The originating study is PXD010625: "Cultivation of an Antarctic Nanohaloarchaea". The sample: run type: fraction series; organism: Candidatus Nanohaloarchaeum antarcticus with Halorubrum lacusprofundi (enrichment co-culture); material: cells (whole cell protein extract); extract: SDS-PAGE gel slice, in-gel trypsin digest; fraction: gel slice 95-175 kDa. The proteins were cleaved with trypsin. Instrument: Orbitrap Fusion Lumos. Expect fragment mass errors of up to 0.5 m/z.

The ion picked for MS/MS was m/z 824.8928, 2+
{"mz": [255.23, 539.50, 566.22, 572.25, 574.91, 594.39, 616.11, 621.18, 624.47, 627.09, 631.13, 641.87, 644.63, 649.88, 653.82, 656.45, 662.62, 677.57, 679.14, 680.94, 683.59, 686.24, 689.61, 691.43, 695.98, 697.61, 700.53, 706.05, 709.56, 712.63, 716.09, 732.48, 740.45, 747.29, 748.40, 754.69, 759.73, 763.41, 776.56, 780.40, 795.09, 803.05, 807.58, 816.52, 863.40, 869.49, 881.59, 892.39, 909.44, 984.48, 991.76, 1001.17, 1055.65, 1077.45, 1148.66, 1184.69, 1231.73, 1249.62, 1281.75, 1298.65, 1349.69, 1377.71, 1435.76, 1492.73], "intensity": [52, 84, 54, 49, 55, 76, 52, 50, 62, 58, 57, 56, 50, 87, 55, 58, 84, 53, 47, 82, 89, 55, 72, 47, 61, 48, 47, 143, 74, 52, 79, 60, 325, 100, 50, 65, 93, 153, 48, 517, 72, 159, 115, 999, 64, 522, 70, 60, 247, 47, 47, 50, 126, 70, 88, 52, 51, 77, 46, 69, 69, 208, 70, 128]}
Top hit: RGHNEADEPAATQPR
Chance of being right: 99%
Mods: none
Precursor error: -0.2 ppm
Share of listed intensity explained: 48%
Bonds covered: 12 of 14
Neutral mass: 1647.771 Da
Identified fragments: 255.23 -> y2-NH3; 539.50 -> b10^2; 572.25 -> y5; 594.39 -> b5; 649.88 -> y12^2; 740.45 -> y7; 747.29 -> y14^2; 763.41 -> b7-NH3; 780.40 -> b7; 869.49 -> y8; 892.39 -> b8-NH3; 909.44 -> b8; 984.48 -> y9; 1055.65 -> y10; 1077.45 -> b10; 1148.66 -> b11; 1184.69 -> y11; 1231.73 -> b12-H2O; 1249.62 -> b12; 1298.65 -> y12; 1349.69 -> a13; 1377.71 -> b13; 1435.76 -> y13; 1492.73 -> y14